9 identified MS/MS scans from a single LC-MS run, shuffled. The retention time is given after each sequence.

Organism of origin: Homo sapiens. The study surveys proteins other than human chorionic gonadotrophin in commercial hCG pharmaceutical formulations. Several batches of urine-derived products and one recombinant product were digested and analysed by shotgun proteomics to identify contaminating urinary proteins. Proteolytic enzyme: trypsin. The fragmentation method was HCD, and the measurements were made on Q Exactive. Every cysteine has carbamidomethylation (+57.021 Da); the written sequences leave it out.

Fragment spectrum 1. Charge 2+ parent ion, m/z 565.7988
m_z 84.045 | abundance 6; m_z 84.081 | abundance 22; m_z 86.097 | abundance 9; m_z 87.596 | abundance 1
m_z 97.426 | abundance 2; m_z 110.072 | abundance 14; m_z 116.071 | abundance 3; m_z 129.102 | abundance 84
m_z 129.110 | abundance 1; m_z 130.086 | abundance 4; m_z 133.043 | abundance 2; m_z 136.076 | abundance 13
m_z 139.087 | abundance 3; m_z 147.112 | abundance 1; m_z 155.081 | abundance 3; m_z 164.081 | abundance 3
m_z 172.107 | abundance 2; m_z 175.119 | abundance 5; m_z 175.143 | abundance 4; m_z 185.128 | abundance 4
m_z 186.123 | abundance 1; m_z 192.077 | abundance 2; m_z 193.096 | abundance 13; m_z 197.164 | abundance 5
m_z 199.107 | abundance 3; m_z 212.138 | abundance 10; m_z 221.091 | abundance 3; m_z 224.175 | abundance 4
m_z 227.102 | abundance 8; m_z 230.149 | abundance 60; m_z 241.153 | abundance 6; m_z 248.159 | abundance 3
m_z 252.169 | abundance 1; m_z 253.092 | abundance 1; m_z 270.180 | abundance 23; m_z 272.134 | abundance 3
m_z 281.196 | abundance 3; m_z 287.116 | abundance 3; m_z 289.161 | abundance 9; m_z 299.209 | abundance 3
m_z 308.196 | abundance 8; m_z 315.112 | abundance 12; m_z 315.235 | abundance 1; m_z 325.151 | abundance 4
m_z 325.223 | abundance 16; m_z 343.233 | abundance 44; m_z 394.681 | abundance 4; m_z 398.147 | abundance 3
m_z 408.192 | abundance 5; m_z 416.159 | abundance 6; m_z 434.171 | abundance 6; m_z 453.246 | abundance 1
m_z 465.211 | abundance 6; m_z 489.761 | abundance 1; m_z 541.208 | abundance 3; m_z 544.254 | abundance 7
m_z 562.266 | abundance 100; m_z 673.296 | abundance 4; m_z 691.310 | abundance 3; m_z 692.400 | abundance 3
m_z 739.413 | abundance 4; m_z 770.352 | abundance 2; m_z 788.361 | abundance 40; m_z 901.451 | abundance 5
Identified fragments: 147.11 -> y1; 248.16 -> y2; 408.19 -> y3; 465.21 -> y4; 562.27 -> y5; 691.31 -> y6; 788.36 -> y7; 394.68 -> y7 2+; 901.45 -> y8; 230.15 -> b2; 343.23 -> b3; 129.10 -> y1-H2O; 130.09 -> y1-NH3; 544.25 -> y5-H2O; 673.30 -> y6-H2O; 770.35 -> y7-H2O; 212.14 -> b2-H2O; 325.22 -> b3-H2O; 315.24 -> a3; 155.08 -> internal PG; 199.11 -> internal PE-CO; 227.10 -> internal PE; 315.11 -> internal PGC; 416.16 -> internal PGCT; 541.21 -> internal PEPGC; 84.05 -> Imm-E-H2O; 84.08 -> Imm-K-NH3; 86.10 -> Imm-L/I; 133.04 -> Imm-C(cam)
Rank 1: TKIPEPGCTK
Match confidence: confident, 99%
tR = 9.6 min

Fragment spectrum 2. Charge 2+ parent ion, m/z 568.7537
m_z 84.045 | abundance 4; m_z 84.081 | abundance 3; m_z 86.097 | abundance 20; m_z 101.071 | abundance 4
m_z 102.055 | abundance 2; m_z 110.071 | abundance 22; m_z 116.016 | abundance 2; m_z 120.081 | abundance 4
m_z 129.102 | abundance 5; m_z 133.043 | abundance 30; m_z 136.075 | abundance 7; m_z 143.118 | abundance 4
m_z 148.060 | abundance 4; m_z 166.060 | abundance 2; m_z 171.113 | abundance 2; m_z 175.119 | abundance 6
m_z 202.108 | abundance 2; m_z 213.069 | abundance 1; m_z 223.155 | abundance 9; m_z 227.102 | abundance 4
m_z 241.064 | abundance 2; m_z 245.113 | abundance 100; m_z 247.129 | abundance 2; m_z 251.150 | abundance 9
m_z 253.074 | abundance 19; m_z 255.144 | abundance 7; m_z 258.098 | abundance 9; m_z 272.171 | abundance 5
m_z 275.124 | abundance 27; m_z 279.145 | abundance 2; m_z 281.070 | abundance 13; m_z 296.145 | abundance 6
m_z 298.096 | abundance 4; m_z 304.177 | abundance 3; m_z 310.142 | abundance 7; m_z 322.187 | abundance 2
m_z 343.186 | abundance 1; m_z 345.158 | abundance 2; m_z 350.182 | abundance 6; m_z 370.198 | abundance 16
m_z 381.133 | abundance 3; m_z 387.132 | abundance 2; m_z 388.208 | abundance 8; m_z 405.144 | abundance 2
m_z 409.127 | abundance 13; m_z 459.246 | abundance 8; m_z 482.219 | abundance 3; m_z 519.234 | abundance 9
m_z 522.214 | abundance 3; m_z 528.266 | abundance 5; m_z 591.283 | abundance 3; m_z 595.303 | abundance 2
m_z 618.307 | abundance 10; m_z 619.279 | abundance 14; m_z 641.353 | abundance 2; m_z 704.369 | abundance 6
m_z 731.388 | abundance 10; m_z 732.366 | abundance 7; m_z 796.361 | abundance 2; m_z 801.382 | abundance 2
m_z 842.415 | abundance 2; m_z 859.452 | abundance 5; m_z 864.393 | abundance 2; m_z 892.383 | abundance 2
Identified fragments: 148.06 -> y1; 245.11 -> y2; 405.14 -> y3; 275.12 -> b2; 388.21 -> b3; 459.25 -> b4; 619.28 -> b5; 310.14 -> b5 2+; 732.37 -> b6; 892.38 -> b7; 227.10 -> y2-H2O; 387.13 -> y3-H2O; 370.20 -> b3-H2O; 247.13 -> a2; 591.28 -> a5; 704.37 -> a6; 864.39 -> a7; 223.16 -> internal HL-CO; 251.15 -> internal HL; 322.19 -> internal HLA; 345.16 -> internal LAC; 482.22 -> internal HLAC; 84.05 -> Imm-E-H2O; 86.10 -> Imm-L/I; 102.06 -> Imm-E; 110.07 -> Imm-H; 133.04 -> Imm-C(cam)
Rank 1: HHLACLCPE
Match confidence: confident, 99%
tR = 12.6 min

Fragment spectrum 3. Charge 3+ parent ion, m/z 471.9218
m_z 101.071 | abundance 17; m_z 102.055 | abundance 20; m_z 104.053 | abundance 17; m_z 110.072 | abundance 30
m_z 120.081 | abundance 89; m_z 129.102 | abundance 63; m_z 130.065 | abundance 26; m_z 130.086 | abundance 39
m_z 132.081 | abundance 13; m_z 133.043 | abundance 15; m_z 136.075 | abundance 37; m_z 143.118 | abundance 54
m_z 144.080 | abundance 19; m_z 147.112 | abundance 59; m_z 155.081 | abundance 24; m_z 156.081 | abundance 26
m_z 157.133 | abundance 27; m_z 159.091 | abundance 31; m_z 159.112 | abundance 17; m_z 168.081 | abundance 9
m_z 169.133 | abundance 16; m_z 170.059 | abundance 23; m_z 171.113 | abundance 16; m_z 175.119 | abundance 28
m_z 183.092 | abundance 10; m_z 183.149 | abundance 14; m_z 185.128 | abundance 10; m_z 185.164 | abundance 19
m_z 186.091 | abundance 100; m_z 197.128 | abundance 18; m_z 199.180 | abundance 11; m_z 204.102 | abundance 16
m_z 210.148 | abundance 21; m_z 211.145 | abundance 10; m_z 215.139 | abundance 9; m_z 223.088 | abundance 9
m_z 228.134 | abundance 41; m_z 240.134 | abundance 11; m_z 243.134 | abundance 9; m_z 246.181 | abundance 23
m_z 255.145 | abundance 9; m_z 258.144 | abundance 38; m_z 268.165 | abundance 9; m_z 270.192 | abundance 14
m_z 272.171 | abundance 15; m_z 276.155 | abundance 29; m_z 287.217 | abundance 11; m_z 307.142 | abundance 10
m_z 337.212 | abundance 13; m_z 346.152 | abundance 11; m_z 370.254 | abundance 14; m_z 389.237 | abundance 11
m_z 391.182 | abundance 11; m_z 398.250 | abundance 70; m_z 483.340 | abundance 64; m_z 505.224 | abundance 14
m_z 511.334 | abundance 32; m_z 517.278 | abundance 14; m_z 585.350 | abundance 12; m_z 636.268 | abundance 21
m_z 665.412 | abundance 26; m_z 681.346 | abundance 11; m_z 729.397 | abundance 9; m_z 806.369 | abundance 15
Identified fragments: 147.11 -> y1; 276.16 -> y2; 391.18 -> y3; 505.22 -> y4; 636.27 -> y5; 806.37 -> y7; 270.19 -> b2; 398.25 -> b3; 511.33 -> b4; 665.41 -> b6; 129.10 -> y1-H2O; 130.09 -> y1-NH3; 258.14 -> y2-H2O; 370.25 -> a3; 483.34 -> a4; 268.17 -> internal IPG; 101.07 -> Imm-Q; 102.06 -> Imm-E; 104.05 -> Imm-M
Rank 1: RIQIPGIMNDEK
Match confidence: confident, 99%
tR = 22.9 min

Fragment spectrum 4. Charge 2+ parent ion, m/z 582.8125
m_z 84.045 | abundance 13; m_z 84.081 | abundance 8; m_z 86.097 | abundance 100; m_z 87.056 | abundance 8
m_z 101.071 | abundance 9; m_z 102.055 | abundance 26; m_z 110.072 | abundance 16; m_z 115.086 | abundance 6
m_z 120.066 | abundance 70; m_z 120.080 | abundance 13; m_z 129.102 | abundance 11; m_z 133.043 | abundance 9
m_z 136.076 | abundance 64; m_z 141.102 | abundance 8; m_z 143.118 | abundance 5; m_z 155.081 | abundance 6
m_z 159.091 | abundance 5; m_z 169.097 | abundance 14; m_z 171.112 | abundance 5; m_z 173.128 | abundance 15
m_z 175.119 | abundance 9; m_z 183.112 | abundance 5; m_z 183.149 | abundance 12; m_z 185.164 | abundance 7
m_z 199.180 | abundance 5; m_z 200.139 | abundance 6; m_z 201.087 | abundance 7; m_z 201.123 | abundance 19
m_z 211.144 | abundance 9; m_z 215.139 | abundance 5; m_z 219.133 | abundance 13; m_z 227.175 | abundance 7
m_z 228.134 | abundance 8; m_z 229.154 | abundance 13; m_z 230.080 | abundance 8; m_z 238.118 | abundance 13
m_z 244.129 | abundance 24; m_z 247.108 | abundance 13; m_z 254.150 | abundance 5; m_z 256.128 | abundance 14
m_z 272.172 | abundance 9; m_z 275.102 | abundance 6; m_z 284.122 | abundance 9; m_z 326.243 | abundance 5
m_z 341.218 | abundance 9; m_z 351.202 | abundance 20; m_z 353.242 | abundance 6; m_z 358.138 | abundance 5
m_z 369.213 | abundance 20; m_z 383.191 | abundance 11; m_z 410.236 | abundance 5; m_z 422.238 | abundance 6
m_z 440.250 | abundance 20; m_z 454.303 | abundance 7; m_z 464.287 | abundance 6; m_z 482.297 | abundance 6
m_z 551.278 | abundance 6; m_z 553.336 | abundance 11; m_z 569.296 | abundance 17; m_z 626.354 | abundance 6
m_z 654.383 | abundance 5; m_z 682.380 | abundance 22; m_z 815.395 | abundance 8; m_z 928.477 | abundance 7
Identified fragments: 120.07 -> y1; 219.13 -> y2; 211.14 -> b2; 369.21 -> b4; 482.30 -> b5; 553.34 -> b6; 682.38 -> b7; 102.06 -> y1-H2O; 201.12 -> y2-H2O; 351.20 -> b4-H2O; 464.29 -> b5-H2O; 928.48 -> b9-H2O; 183.15 -> a2; 341.22 -> a4; 454.30 -> a5; 654.38 -> a7; 141.10 -> internal PA-CO; 169.10 -> internal PA; 201.09 -> internal AE; 238.12 -> internal PAS-H2O; 256.13 -> internal PAS; 440.25 -> internal PASLA; 569.30 -> internal PASLAE; 84.05 -> Imm-E-H2O; 86.10 -> Imm-L/I; 136.08 -> Imm-Y
Rank 1: LPASLAEYTVT
Match confidence: confident, 99%
tR = 26.1 min

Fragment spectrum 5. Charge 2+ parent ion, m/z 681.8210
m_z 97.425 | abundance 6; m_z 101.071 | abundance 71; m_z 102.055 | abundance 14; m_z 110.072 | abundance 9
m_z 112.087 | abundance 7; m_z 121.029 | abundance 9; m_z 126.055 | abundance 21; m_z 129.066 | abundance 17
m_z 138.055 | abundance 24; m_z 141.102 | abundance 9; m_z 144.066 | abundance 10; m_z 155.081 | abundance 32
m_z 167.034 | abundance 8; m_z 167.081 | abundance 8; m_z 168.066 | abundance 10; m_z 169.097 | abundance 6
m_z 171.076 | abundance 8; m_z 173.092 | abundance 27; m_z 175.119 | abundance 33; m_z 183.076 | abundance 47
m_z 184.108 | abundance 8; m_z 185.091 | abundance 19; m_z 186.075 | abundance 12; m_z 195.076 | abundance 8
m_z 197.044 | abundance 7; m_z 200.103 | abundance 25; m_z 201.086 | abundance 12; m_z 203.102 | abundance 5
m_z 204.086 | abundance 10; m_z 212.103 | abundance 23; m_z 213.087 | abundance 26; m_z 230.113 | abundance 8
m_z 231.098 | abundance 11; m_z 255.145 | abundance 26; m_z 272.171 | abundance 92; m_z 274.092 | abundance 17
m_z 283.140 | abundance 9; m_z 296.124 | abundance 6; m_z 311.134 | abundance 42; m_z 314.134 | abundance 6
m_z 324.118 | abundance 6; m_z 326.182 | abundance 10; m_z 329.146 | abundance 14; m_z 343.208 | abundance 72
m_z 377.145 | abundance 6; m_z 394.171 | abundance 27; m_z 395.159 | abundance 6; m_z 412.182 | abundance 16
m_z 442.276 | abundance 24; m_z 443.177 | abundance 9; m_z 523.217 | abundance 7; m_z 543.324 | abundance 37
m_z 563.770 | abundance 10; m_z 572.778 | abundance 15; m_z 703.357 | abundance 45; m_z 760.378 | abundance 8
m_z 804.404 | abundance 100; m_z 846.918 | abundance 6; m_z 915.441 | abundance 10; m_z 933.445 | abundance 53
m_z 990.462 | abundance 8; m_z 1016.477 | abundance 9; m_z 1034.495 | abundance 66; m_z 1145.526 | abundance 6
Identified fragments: 175.12 -> y1; 272.17 -> y2; 343.21 -> y3; 442.28 -> y4; 543.32 -> y5; 703.36 -> y6; 804.40 -> y7; 933.45 -> y8; 1034.50 -> y9; 201.09 -> b2; 329.15 -> b3; 255.15 -> y2-NH3; 326.18 -> y3-NH3; 915.44 -> y8-H2O; 1016.48 -> y9-H2O; 1145.53 -> y10-NH3; 572.78 -> y10-H2O 2+; 183.08 -> b2-H2O; 311.13 -> b3-H2O; 412.18 -> b4-H2O; 102.06 -> a1; 173.09 -> a2; 141.10 -> internal AP-CO; 169.10 -> internal AP; 200.10 -> internal AQ; 203.10 -> internal TE-CO; 212.10 -> internal QT-H2O; 213.09 -> internal TE-H2O; 230.11 -> internal QT; 231.10 -> internal TE; 101.07 -> Imm-Q; 112.09 -> Imm-R-NH3
Rank 1: EAQTETCTVAPR
Match confidence: confident, 99%
tR = 7.7 min

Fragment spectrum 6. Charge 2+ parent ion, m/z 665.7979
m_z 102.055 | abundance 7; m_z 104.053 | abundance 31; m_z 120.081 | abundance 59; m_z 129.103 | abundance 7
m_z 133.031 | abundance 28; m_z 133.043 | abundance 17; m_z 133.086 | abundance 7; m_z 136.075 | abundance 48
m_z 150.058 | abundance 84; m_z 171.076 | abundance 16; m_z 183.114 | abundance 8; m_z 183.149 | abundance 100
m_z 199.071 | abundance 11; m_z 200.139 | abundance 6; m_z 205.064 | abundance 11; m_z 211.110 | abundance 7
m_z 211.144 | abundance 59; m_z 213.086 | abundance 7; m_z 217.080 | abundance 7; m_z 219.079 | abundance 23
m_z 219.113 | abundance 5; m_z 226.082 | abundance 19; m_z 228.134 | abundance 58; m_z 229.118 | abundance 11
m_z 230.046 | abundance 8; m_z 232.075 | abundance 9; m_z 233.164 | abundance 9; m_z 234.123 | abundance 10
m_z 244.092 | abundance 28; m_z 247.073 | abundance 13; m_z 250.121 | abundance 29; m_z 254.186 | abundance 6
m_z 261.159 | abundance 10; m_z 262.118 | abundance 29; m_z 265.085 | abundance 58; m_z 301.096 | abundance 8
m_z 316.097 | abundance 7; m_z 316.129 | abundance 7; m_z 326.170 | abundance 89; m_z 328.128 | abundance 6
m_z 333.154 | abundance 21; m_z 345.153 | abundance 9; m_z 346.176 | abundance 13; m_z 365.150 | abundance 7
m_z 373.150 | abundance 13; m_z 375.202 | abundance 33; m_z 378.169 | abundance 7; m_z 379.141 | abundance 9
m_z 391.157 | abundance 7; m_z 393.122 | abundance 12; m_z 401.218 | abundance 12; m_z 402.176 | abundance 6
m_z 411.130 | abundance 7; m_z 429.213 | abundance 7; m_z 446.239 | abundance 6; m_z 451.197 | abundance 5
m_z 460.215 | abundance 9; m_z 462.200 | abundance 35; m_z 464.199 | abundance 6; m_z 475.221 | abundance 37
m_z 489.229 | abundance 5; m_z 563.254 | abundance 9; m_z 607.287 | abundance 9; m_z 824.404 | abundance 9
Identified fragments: 150.06 -> y1; 265.09 -> y2; 378.17 -> y3; 475.22 -> y4; 228.13 -> b2; 375.20 -> b3; 446.24 -> b4; 247.07 -> y2-H2O; 211.11 -> b2-NH3; 429.21 -> b4-NH3; 200.14 -> a2; 326.17 -> internal PLD; 333.15 -> internal NFA; 379.14 -> internal FAC; 393.12 -> internal CSY-H2O; 411.13 -> internal CSY; 104.05 -> Imm-M; 120.08 -> Imm-F; 133.04 -> Imm-C(cam); 136.08 -> Imm-Y
Rank 1: INFACSYPLDM
Match confidence: confident, 99%
tR = 33.1 min

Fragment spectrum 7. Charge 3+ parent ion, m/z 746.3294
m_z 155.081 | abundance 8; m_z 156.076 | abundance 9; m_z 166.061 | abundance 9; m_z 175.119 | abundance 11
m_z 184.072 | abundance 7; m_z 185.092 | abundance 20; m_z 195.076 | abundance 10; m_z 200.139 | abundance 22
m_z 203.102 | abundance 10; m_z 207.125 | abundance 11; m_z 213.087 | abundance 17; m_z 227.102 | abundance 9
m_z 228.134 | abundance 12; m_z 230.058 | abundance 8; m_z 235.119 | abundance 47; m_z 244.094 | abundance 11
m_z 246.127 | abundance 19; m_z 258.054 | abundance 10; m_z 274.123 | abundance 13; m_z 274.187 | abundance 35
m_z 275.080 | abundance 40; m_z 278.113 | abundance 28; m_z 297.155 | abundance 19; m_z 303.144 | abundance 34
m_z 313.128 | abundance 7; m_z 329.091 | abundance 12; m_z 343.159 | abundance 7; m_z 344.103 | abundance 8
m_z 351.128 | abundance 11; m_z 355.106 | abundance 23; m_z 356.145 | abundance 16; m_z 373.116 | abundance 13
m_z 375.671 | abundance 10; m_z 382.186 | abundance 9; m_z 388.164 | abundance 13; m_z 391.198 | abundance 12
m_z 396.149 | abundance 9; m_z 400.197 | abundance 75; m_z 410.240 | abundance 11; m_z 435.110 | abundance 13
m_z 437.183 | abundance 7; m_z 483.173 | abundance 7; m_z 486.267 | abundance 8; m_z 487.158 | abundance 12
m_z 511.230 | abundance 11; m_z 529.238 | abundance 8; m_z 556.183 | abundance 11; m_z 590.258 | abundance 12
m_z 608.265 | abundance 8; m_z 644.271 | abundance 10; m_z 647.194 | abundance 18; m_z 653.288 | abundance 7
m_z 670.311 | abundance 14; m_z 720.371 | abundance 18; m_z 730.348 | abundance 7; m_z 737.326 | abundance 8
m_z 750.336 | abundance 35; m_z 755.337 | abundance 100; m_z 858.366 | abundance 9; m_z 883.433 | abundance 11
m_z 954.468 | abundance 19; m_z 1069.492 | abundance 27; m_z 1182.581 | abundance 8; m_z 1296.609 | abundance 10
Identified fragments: 303.14 -> y2; 400.20 -> y3; 529.24 -> y4; 755.34 -> y6; 883.43 -> y7; 954.47 -> y8; 1069.49 -> y9; 1182.58 -> y10; 1296.61 -> y11; 730.35 -> y12 2+; 382.19 -> y3-H2O; 511.23 -> y4-H2O; 737.33 -> y6-H2O; 213.09 -> b2-H2O; 373.12 -> b3-H2O; 487.16 -> b4-H2O; 647.19 -> b5-H2O; 203.10 -> a2; 343.16 -> internal NID; 356.15 -> internal PEE; 388.16 -> internal NCL; 391.20 -> internal LYN; 435.11 -> internal CNC; 437.18 -> internal CLY; 590.26 -> internal PEEPH
Rank 1: ETCNCLYNIDAKPEEPHF
Match confidence: confident, 99%
tR = 24.0 min

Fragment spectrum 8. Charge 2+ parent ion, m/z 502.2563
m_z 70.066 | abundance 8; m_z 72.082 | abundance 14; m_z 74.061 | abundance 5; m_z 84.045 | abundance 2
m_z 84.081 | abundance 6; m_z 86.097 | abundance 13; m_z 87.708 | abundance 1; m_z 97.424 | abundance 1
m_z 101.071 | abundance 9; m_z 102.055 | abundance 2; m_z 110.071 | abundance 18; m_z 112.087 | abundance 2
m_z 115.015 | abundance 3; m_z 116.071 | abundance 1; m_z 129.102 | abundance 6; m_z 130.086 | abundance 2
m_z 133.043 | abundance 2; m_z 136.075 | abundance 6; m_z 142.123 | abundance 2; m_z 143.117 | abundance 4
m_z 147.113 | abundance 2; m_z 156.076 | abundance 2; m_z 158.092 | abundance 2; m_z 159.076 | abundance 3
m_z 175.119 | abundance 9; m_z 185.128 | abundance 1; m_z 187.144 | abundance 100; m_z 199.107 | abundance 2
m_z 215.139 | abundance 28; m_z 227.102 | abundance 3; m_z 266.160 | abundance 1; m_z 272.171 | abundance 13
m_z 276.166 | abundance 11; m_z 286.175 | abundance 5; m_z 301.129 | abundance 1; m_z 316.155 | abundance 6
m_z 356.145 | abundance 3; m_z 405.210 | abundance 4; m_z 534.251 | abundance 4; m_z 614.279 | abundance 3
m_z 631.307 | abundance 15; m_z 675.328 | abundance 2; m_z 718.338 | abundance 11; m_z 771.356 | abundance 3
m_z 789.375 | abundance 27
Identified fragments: 175.12 -> y1; 276.17 -> y2; 405.21 -> y3; 534.25 -> y4; 631.31 -> y5; 316.16 -> y5 2+; 718.34 -> y6; 789.38 -> y7; 215.14 -> b2; 286.18 -> b3; 158.09 -> y1-NH3; 614.28 -> y5-NH3; 771.36 -> y7-H2O; 74.06 -> a1; 187.14 -> a2; 159.08 -> internal AS; 185.13 -> internal LA; 199.11 -> internal PE-CO; 227.10 -> internal PE; 356.15 -> internal PEE; 70.07 -> Imm-P; 84.05 -> Imm-E-H2O; 86.10 -> Imm-L/I; 102.06 -> Imm-E; 112.09 -> Imm-R-NH3
Rank 1: TLASPEETR
Match confidence: confident, 99%
tR = 8.3 min

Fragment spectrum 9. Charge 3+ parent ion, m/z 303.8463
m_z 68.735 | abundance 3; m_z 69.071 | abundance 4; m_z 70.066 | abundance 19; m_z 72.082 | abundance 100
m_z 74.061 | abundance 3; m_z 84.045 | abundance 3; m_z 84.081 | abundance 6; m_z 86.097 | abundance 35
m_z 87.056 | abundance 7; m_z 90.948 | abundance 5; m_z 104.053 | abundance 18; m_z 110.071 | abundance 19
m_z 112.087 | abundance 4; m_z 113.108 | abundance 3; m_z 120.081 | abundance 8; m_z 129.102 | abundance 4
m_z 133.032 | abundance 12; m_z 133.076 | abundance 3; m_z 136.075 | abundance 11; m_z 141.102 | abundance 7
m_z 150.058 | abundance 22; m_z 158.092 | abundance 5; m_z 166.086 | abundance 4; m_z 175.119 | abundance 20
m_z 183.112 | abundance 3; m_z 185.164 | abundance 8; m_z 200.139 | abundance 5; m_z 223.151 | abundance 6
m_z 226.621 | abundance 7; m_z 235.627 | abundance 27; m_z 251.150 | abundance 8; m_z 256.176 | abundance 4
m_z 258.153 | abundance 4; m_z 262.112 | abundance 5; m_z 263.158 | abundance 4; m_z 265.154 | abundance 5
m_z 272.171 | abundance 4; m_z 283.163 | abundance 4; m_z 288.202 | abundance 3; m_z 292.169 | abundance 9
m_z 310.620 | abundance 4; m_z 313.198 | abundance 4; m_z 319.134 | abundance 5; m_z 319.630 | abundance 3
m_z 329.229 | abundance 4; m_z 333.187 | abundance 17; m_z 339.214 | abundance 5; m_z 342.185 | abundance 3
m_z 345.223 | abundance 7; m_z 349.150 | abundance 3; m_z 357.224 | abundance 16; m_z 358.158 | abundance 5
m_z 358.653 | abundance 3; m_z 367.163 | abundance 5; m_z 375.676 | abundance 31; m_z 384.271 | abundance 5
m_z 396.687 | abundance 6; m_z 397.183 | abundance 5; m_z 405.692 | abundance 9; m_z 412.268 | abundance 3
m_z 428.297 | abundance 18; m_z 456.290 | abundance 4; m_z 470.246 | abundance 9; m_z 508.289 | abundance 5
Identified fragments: 175.12 -> y1; 333.19 -> y3; 470.25 -> y4; 235.63 -> y4 2+; 292.17 -> y5 2+; 158.09 -> y1-NH3; 226.62 -> y4-H2O 2+; 283.16 -> y5-H2O 2+; 87.06 -> a1; 200.14 -> a2; 251.15 -> internal LH; 72.08 -> Imm-V; 86.10 -> Imm-L/I; 110.07 -> Imm-H; 112.09 -> Imm-R-NH3
Rank 1: NLVLHSAR
Match confidence: fairly confident, 90%
tR = 11.1 min